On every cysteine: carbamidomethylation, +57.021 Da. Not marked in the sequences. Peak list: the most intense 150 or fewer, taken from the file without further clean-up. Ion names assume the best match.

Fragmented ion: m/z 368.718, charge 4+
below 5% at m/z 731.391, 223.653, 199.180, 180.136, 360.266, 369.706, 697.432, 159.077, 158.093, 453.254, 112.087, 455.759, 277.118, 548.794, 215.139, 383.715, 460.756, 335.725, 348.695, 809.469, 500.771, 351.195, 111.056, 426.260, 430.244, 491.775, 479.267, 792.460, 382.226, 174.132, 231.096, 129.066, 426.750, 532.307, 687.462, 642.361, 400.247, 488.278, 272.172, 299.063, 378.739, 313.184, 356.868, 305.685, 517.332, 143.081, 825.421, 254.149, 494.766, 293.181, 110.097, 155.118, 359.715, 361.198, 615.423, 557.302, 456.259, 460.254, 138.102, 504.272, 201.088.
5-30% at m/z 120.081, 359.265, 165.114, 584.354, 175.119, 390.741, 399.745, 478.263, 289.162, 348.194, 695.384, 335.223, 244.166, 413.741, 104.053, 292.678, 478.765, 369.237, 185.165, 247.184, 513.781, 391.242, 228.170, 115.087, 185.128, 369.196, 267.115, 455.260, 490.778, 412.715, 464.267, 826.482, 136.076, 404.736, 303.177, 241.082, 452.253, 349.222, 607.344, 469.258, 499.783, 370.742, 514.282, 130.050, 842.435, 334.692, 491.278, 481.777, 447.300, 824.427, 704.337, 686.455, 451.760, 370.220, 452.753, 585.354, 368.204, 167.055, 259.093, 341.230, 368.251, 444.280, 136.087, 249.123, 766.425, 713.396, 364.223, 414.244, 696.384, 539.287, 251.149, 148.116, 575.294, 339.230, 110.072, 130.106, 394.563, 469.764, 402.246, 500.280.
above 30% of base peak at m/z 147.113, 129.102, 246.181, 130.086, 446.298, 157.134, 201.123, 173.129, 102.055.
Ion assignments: {"147.113": "y1 +K", "246.181": "y2 +V", "359.265": "y3 +L", "180.136": "y3^2+", "446.298": "y4 +S", "223.653": "y4^2+", "517.332": "y5 +A", "185.128": "b2 +AL", "341.230": "b3 +R", "584.354": "b5 +KD", "292.678": "b5^2+", "697.432": "b6 +I", "349.222": "b6^2+", "826.482": "b7 +E", "413.741": "b7^2+", "478.263": "b8^2+ +E", "513.781": "b9^2+ +A", "557.302": "b10^2+ +S", "129.102": "y1-18", "130.086": "y1-17", "228.170": "y2-18", "215.139": "y4-17^2+", "404.736": "b7-18^2+", "469.258": "b8-18^2+", "157.134": "a2", "102.055": "Imm-E", "112.087": "Imm-R-17", "130.106": "y1-18 iso1", "148.116": "y1 iso1", "247.184": "y2 iso1", "293.181": "b5^2+ iso1", "360.266": "y3 iso1", "414.244": "b7^2+ iso1", "447.300": "y4 iso1", "469.764": "b8-18^2+ iso1", "478.765": "b8^2+ iso1", "479.267": "b8^2+ iso2", "514.282": "b9^2+ iso1", "585.354": "b5 iso1"}
Best candidate: ALRKDIEEASLVK
Confidence in the match: near certain
Alternatives: none close
Chemical formula: C64H114N18O21
Intensity explained: 47%
Backbone bonds with an ion: 10 of 12
Protein's organism: Homo sapiens
Residues whose order the peaks leave open: A1-L2, K4-D5

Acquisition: Species in the dataset: Homo sapiens and Mus musculus. PSD fractionation (sucrose/Triton/deoxycholate) or antibody immunoprecipitation from cortex lysate; SDS-PAGE, gel slices trypsin-digested, peptides extracted, stage-tip desalting; nanoLC (EASY-nLC1200) on Q Exactive Plus Orbitrap. The sample was digested using trypsin. Fragment ions were generated by HCD.